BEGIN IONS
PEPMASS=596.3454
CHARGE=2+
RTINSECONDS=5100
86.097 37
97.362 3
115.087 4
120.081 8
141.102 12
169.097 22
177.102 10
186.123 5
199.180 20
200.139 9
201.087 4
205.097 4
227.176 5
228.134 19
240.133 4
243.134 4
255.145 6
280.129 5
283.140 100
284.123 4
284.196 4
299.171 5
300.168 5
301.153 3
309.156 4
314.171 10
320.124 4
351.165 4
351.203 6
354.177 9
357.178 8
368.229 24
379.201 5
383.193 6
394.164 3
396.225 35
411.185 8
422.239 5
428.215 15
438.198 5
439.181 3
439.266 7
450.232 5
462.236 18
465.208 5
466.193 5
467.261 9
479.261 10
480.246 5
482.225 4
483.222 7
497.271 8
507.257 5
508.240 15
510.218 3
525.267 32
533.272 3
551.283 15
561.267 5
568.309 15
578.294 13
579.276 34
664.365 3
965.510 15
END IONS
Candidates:
1. IIGMIFEGALK (good, 90%)
Mass error: +2.5 ppm; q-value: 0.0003; Protein match: Transcriptional regulator, GntR family (Pden_3432, A1B7K9); Position in protein: 15-25; Neutral mass: 1190.676 Da; Order taken from the database: M4-I5, F6-K11
Peaks accounted for: immonium L/I = 86.097; immonium F = 120.081; a2 = 199.180; b2 = 227.176; b3 = 284.196; y6 = 664.365; y9 = 965.510

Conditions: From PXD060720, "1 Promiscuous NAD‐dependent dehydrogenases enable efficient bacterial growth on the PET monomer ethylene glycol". This one is from Paracoccus denitrificans SD1. Protein digestion was performed with trypsin. The measurements used Orbitrap Exploris 480 as the mass spectrometer and HCD for fragmentation.